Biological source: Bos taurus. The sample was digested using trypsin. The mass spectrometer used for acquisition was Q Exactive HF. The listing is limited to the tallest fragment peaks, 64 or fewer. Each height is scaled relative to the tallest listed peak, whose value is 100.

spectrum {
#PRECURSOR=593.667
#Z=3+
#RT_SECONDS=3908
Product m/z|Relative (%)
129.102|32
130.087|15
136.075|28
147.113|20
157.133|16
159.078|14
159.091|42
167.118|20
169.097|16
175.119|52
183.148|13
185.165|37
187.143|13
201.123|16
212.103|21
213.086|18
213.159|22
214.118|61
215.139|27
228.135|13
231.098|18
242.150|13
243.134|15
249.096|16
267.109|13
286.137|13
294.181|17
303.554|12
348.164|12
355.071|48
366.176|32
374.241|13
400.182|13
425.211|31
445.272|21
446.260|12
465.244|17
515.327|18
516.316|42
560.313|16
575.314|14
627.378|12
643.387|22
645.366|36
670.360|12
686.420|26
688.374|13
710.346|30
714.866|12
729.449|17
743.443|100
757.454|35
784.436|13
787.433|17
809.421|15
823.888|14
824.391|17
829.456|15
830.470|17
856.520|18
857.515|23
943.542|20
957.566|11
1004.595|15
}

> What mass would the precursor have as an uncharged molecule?
It is 1777.979 Da, since (m/z − 1.00728) × 3 gives that value.

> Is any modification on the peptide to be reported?
Modifications to report: none.

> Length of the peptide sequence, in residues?
The peptide has 18 residues.

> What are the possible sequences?
VNVDAPNVNIGGLAANLK [probable]

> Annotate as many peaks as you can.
{"y1-H2O": 129.102, "y1-NH3": 130.087, "y1": 147.113, "b2": 214.118, "internal IGG": 228.135, "internal GLA": 242.150, "internal VDA": 286.137, "y3": 374.241, "internal NVDA": 400.182, "internal PNVN": 425.211, "y4": 445.272, "y5": 516.316, "y7": 686.420, "b7": 710.346, "y8": 743.443, "b8": 809.421, "y9": 856.520}
Probable second peptide in the scan: EHVVPIAVSHNDQIWQIQVR (4+, m/z 592.82): y1 175.119, b2 267.109, b3 366.176, b4 465.244, y4 515.327, y5 643.387